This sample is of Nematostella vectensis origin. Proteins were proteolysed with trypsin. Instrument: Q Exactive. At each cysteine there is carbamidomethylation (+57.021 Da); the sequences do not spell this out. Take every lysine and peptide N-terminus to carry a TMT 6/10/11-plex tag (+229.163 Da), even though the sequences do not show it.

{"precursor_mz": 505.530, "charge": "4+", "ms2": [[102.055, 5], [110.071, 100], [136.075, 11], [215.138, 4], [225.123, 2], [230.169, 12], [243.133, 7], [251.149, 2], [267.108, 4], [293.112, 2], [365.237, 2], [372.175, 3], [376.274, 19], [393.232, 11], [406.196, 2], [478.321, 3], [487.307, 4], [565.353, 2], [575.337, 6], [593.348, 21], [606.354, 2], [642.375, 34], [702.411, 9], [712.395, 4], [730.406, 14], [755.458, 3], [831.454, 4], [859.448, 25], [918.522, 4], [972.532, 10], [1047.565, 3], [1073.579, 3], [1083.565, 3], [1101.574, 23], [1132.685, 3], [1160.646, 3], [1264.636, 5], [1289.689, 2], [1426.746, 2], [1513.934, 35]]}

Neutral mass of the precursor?
Neutral mass = 4 × (m/z − 1.00728) = 2018.091 Da.

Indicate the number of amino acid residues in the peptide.
The peptide has 12 residues.

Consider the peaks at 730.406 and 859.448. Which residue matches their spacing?
Observed 129.042, residue mass 129.043, matched to glutamate (E).

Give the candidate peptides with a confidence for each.
YISHELEYLHEK
Probability: 0.99

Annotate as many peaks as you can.
  110.071 imm H
  642.375 y3
  859.448 b5
  1101.574 b7
  593.348 b3
  376.274 y1
  730.406 b4
  230.169 cleaved tag
  136.075 imm Y
  393.232 b1
  972.532 b6
  702.411 a4
  243.133 int. EL
  575.337 b3-H2O
  1264.636 b8
  102.055 imm E
  918.522 y5
  215.138 int. EL-CO
  712.395 b4-H2O
  487.307 y2-H2O
  831.454 a5
  267.108 int. HE
  478.321 a2
  755.458 y4
  372.175 int. ELE
  1083.565 b7-H2O
  1160.646 y7
  1073.579 a7
  1047.565 y6
  406.196 int. LEY
  365.237 a1
  1289.689 y8
  1426.746 y9
  565.353 a3
  293.112 int. EY
  225.123 int. EL-H2O
  251.149 int. LH

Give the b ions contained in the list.
b1, b3, b4, b5, b6, b7 and b8.

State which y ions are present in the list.
y1, y3, y4, y5, y6, y7, y8 and y9.

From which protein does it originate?
Exocyst complex component 5 (NEMVEDRAFT_v1g246570, A7SPG2), residues 348 to 359.

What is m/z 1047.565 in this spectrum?
The peak at m/z 1047.565 is assigned to y6, which represents the last 6 residues (EYLHEK), charge 1+.